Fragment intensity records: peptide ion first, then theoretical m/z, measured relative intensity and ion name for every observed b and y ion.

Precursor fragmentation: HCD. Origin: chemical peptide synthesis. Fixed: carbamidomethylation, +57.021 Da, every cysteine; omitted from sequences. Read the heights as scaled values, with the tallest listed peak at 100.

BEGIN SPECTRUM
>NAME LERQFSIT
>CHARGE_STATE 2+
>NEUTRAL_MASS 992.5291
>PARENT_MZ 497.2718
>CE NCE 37
#	m/z	Height [%]	label
1	120.066	63	y1
2	233.150	4	y2
3	243.134	6	b2
4	399.235	24	b3
5	527.294	16	b4
6	674.362	25	b5
7	751.410	9	y6
8	761.394	100	b6
9	874.478	11	b7
END SPECTRUM

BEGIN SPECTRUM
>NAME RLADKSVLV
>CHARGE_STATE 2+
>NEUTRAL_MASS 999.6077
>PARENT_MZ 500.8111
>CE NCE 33
#	m/z	Height [%]	label
1	118.086	13	y1
2	231.170	100	y2
3	270.192	6	b2
4	292.679	4	b5++
5	330.239	1	y3
6	336.195	43	b6++
7	341.230	12	b3
8	385.730	72	b7++
9	442.272	37	b8++
10	456.257	97	b4
11	545.366	3	y5
12	584.352	90	b5
13	671.383	62	b6
14	770.452	91	b7
15	883.536	7	b8
END SPECTRUM

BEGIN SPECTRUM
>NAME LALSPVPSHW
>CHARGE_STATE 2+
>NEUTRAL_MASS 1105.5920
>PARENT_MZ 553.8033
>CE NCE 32
#	m/z	Height [%]	label
1	185.128	39	b2
2	298.213	12	b3
3	342.156	17	y2
4	361.685	18	y6++
5	385.245	9	b4
6	429.188	6	y3
7	526.241	100	y4
8	625.309	7	y5
9	722.362	44	y6
10	809.394	24	y7
11	922.478	6	y8
12	993.515	4	y9
END SPECTRUM

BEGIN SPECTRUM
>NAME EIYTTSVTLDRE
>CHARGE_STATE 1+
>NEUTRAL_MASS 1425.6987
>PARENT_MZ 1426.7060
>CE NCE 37
#	m/z	Height [%]	label
1	243.134	39	b2
2	304.162	100	y2
3	406.197	16	b3
4	419.188	8	y3
5	507.245	11	b4
6	532.273	10	y4
7	608.293	2	b5
8	633.320	8	y5
9	732.389	7	y6
10	819.421	6	y7
11	920.468	5	y8
12	1279.653	11	b11
13	1297.663	42	y11
END SPECTRUM

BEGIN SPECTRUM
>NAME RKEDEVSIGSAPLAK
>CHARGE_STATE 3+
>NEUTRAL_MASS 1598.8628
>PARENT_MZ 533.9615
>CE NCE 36
#	m/z	Height [%]	label
1	147.113	6	y1
2	214.647	1	y4++
3	218.150	22	y2
4	265.140	7	b4++
5	285.203	2	b2
6	329.661	5	b5++
7	331.234	5	y3
8	379.196	5	b6++
9	414.246	4	b3
10	422.712	7	b7++
11	428.287	82	y4
12	479.254	10	b8++
13	499.324	12	y5
14	529.273	30	b4
15	586.356	15	y6
16	643.377	100	y7
17	658.315	39	b5
18	756.461	15	y8
19	843.493	18	y9
20	844.416	17	b7
END SPECTRUM

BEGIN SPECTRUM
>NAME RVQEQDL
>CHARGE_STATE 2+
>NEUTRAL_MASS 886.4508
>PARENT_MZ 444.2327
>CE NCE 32
#	m/z	Height [%]	label
1	132.102	40	y1
2	247.129	16	y2
3	256.177	28	b2
4	384.235	57	b3
5	513.278	66	b4
6	641.337	100	b5
7	756.363	87	b6
END SPECTRUM

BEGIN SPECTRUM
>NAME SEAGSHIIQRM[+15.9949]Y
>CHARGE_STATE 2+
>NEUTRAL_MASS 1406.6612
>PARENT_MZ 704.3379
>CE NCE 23
#	m/z	Height [%]	label
1	217.082	14	b2
2	288.119	5	b3
3	329.117	6	y2
4	345.140	4	b4
5	432.173	4	b5
6	485.218	25	y3
7	488.755	24	y7++
8	532.271	12	y8++
9	540.283	14	b10++
10	560.782	29	y9++
11	569.231	30	b6
12	596.301	100	y10++
13	613.276	39	y4
14	613.801	41	b11++
15	660.822	7	y11++
16	682.315	51	b7
17	726.360	70	y5
18	795.400	32	b8
19	839.444	29	y6
20	923.458	17	b9
21	976.503	17	y7
22	1063.535	6	y8
23	1079.559	5	b10
24	1120.557	8	y9
25	1191.594	7	y10
END SPECTRUM

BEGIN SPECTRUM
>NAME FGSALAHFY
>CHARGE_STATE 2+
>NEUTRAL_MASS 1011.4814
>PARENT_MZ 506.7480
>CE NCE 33
#	m/z	Height [%]	label
1	182.081	42	y1
2	205.097	100	b2
3	292.129	30	b3
4	329.150	27	y2
5	342.677	5	b7++
6	363.166	5	b4
7	466.208	100	y3
8	650.330	52	y5
9	684.346	35	b7
10	721.367	26	y6
11	808.399	46	y7
12	865.420	83	y8
END SPECTRUM

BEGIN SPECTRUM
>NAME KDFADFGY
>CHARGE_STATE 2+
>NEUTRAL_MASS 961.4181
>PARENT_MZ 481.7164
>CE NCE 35
#	m/z	Height [%]	label
1	182.081	100	y1
2	239.103	47	y2
3	244.129	15	b2
4	386.171	3	y3
5	391.198	11	b3
6	462.235	11	b4
7	577.262	49	b5
8	724.330	8	b6
9	781.352	12	b7
END SPECTRUM

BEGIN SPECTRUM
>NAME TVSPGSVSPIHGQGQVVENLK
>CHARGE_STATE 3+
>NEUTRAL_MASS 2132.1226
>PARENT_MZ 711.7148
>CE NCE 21
#	m/z	Height [%]	label
1	201.123	45	b2
2	288.155	38	b3
3	628.330	5	b7
4	709.891	7	y13++
5	753.407	21	y14++
6	802.941	12	y15++
7	846.457	7	y16++
8	874.968	17	y17++
9	923.495	98	y18++
10	967.010	100	y19++
END SPECTRUM